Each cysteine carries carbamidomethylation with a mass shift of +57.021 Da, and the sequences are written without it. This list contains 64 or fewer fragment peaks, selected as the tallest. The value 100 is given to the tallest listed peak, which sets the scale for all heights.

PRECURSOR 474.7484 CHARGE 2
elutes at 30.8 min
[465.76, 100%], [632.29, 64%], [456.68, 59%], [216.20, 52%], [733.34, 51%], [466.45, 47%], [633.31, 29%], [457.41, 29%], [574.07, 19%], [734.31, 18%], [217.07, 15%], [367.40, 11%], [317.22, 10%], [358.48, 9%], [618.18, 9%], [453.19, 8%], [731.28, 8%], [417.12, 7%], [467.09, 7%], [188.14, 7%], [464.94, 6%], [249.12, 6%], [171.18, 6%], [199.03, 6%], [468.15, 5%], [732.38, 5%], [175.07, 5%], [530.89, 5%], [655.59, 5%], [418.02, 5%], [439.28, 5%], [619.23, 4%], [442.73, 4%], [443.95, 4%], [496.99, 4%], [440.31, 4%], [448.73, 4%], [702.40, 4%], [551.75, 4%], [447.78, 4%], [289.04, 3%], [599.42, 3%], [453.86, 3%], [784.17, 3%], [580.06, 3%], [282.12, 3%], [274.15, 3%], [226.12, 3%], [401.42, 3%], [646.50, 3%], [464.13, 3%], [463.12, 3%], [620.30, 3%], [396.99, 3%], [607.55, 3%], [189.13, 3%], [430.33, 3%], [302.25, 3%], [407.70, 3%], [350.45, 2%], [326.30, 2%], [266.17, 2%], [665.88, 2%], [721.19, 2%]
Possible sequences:
1. SKSNNTAAR (low)
2. NTTPNFVR (very low)
The fragments do not clearly separate these candidates.
Annotated peaks (best match): 175.07: y(1), 188.14: a(2), 199.03: b(2)-NH3, 216.20: b(2), 317.22: y(3), 367.40: y(7)²⁺, 417.12: b(4), 465.76: prec-H2O²⁺, 632.29: b(6), 633.31: b(6) iso1, 733.34: y(7), 734.31: y(7) iso1

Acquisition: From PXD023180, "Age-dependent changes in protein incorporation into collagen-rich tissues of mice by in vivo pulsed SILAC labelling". Biological source: Mus musculus. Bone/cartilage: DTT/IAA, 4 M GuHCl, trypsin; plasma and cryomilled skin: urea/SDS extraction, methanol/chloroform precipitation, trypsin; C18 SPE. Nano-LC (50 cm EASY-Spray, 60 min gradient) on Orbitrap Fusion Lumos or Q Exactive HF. Experimental condition: treatment: pulsed SILAC heavy lysine diet. The proteins underwent trypsin digestion. Peptides were fragmented with CID. Expect fragment mass errors of up to 0.5 m/z.